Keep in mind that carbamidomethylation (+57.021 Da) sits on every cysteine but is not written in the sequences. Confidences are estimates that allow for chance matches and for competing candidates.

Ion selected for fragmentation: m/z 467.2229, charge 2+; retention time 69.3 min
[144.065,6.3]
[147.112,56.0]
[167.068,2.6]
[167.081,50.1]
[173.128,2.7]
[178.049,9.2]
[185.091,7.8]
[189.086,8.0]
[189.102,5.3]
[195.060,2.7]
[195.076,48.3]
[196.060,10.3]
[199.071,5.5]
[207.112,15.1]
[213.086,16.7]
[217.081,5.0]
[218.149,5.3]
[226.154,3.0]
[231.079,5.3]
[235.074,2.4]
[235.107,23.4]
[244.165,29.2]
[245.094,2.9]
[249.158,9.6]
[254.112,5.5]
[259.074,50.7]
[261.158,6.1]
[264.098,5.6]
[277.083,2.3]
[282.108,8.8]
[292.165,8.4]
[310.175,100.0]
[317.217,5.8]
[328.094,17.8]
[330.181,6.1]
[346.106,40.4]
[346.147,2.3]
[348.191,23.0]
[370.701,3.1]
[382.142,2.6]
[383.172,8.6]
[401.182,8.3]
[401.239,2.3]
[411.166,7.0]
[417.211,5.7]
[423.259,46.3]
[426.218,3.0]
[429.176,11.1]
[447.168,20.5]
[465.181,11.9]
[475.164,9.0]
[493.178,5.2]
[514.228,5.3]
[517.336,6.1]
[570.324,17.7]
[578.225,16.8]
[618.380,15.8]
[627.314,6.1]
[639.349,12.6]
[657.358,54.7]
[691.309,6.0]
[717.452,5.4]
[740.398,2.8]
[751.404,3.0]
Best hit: EM(ox)SFLYK - 99%
PTMs: oxidation on M2
Theoretical neutral mass: 932.4314 Da
Cleavages seen: 5 of 6
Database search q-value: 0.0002
Source protein: Elongation factor P (efp, Q6MKB4)
Location: 69-75
Protein's organism: Bdellovibrio bacteriovorus
Precursor neutral mass: 932.431 Da
Labelled peaks: y1 147.112 | internal SF-CO 207.112 | b2-CH4SO 213.086 | internal M(ox)S 235.074 | internal SF 235.107 | b2-H2O 259.074 | internal FL 261.158 | b2 277.083 | y2-H2O 292.165 | y2 310.175 | internal SFL-H2O 330.181 | b3-H2O 346.106 | internal SFL 348.191 | internal M(ox)SF 382.142 | y3 423.259 | b4-H2O 493.178 | y4 570.324 | y5-H2O 639.349 | y5 657.358 | y6-CH4SO 740.398
Probable second peptide in the scan: DTVTSIVAK, charge 2, m/z 467.27; its peaks: b2 217.081 | y2 218.149 | y3 317.217 | y5 517.336 | y6 618.380 | y7 717.452

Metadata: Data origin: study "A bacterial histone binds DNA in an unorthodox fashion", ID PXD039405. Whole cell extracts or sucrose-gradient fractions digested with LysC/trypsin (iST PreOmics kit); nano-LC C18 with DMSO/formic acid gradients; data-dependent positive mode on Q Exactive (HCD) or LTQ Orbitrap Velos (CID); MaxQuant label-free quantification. Enzyme used for proteolysis: trypsin. Peptides were fragmented with HCD.